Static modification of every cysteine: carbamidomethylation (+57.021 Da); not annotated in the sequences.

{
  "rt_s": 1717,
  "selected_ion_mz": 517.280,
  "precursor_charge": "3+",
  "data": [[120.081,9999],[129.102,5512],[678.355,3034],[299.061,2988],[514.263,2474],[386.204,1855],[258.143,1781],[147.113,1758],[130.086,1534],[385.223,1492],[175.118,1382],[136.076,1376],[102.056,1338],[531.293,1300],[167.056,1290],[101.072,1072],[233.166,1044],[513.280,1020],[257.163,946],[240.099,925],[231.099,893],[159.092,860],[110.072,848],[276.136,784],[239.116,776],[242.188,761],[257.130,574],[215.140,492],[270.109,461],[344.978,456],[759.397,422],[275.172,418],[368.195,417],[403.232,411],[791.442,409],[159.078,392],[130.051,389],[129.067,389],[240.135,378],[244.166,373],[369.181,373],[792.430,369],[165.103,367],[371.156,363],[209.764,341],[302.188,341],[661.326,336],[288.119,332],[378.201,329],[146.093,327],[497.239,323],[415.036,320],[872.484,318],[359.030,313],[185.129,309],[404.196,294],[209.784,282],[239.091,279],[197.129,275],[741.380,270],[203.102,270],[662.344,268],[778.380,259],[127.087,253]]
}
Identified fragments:
  147.11 y1 +K
  275.17 y2 +Q
  403.23 y3 +Q
  531.29 y4 +Q
  678.36 y5 +F
  791.44 y6 +L
  242.19 b2 +LK
  759.40 b7
  872.48 b8 +L
  129.10 y1-H2O
  130.09 y1-NH3
  257.16 y2-H2O
  258.14 y2-NH3
  385.22 y3-H2O
  386.20 y3-NH3
  513.28 y4-H2O
  514.26 y4-NH3
  661.33 y5-NH3
  741.38 b7-H2O
  159.08 internal GT
  203.10 internal TE-CO
  231.10 internal TE
  270.11 internal TEG-H2O
  276.14 internal FQ
  288.12 internal TEG
  404.20 internal FQQ
  101.07 Q immonium
  102.06 E immonium
  120.08 F immonium
What it could be: {"LKTEGTELFQQQK": "secure"}
Calculated monoisotopic mass: 1548.8148 Da
Bond coverage: 7 of 12
Protein: peptidylprolyl isomerase (PTTT1_LOCUS36602, A0A8J9X4R7)
Residues: 148-160
Organism: Phaeodactylum tricornutum
Neutral mass: 1548.818 Da
Order taken from the database: L1-K2, T3-E7

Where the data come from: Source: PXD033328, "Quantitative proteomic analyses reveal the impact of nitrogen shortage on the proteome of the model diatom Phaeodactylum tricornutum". Sample origin: Phaeodactylum tricornutum. Conditions of this sample: strain: Pt1 CCMP2561; material: cells; time: 7 days. Digestion: trypsin. Instrument and fragmentation method: Q Exactive HF, HCD.